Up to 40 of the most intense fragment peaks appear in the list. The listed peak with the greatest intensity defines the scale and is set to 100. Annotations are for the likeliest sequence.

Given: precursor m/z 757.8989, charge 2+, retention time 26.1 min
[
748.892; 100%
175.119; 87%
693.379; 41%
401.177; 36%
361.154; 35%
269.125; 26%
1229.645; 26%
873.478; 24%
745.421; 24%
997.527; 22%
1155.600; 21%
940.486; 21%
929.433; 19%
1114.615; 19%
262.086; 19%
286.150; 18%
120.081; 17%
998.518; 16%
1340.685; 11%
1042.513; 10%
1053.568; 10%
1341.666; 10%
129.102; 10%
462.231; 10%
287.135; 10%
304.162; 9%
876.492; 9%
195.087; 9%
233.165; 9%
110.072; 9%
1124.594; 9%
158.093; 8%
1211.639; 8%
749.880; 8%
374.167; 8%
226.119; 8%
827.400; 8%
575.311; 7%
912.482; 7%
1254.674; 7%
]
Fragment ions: y(1) (175.119), y(2) (304.162), y(4) (462.231), y(5) (575.311), y(7) (745.421), y(8) (873.478), y(10) (1114.615), y(11) (1229.645), y(12)++ (693.379), b(2) (286.150), b(3) (401.177), b(7) (827.400), b(8) (940.486), b(9) (1053.568), b(10) (1124.594), b(11) (1211.639), b(12) (1340.685), y(1)-NH3 (158.093), y(2)-NH3 (287.135), y(3)-NH3 (374.167), b(2)-NH3 (269.125), precursor-H2O++ (748.892)
Putative peptide: ERDQLQGILASER
Match confidence: very high
Alternatives: none
Modified residues: none | Calculated mass: 1513.7849 Da | Error: -1.1 ppm | Share of listed intensity explained: 68% | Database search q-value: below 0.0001 | Residues whose order the peaks leave open: Q4-L5

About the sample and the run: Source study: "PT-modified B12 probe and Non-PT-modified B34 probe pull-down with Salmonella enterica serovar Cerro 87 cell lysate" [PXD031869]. Taxon: Salmonella enterica subsp. enterica serovar Cerro. Sample conditions: strain: Cerro 87; material: cell lysate pull-down; medium: LB; treatment: PT-modified DNA probe B12 pull-down. Proteolysis: trypsin. Instrument for these spectra: Q Exactive.